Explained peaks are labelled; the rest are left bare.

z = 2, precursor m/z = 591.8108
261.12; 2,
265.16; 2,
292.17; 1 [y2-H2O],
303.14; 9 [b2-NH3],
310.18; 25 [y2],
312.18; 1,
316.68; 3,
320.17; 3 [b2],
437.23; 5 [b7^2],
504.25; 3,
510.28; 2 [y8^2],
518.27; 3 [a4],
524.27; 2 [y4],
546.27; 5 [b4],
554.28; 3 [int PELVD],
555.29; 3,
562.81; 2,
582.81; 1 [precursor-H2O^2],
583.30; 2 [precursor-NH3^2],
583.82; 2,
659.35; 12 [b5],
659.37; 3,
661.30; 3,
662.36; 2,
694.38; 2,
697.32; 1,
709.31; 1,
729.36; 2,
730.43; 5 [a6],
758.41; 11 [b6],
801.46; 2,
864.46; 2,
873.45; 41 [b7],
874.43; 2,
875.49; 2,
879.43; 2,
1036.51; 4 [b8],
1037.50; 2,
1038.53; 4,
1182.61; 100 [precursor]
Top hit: YRPELVDYK - 99%
Mods: none; Chemical formula: C55H83N13O16; Precursor error: -0.9 ppm; Bond coverage: 7 of 8; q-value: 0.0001; Order taken from the database: P3-E4

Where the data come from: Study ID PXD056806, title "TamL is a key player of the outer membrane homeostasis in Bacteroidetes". The sample under study is from Flavobacterium johnsoniae. Sample details: medium: CYE medium. The proteins were cleaved with trypsin. Data were collected on timsTOF Pro.